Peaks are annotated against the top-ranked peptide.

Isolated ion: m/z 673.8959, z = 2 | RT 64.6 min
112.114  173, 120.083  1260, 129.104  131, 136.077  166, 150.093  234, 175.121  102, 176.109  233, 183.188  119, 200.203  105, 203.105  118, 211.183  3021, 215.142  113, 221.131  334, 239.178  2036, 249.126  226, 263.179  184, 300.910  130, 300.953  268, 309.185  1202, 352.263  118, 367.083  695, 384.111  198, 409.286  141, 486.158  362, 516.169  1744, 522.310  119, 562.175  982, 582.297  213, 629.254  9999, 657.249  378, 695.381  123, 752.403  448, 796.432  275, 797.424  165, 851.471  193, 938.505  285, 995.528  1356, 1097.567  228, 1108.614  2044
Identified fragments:
mz,ion
175.121,y1
522.310,y4
752.403,y6
851.471,y7
938.505,y8
995.528,y9
1108.614,y10
239.178,b2
352.263,b3
409.286,b4
112.114,a1
211.183,a2
120.083,imm(F)
Assignment: (+26.02)-LVIGSVTEFVTR, probability 80% / none of these, probability 20%

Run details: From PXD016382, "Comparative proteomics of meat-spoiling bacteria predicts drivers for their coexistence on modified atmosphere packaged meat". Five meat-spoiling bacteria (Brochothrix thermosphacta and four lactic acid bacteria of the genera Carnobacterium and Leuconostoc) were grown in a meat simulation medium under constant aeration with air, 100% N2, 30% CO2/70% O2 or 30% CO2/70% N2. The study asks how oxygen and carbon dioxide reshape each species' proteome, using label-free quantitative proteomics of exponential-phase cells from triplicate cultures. Recorded for this sample: material: bacterial cells; medium: meat simulation medium; time: exponential growth phase. Digest: trypsin. Acquisition: HCD on Q Exactive HF-X.